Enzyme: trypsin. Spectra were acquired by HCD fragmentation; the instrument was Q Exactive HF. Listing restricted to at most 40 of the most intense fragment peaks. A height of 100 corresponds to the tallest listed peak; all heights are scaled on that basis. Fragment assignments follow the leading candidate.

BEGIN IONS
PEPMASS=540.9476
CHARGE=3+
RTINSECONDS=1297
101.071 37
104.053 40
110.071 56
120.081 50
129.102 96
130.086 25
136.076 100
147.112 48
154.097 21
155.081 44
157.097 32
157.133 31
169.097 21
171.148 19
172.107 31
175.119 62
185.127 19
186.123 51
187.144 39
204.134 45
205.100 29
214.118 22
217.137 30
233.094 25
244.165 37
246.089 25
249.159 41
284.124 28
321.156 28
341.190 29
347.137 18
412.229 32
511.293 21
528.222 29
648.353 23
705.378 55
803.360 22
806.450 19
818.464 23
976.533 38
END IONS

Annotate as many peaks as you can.
y1 = 147.112, y2 = 204.134, y3 = 341.190, y4 = 412.229, y5 = 511.293, y6 = 648.353, y7 = 705.378, y8 = 818.464, y10 = 976.533, b8 = 803.360, y1-H2O = 129.102, y1-NH3 = 130.086, y2-H2O = 186.123, b3-NH3 = 284.124, b5-H2O = 528.222, a1 = 101.071, a2 = 172.107, internal-VG = 157.097, internal-TM-CO = 205.100, internal-NV = 214.118, internal-TM = 233.094, internal-MN = 246.089, internal-TMN = 347.137, imm M = 104.053, imm H = 110.071

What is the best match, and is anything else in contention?
1. QATMNVGTIGHVAHGK: 99%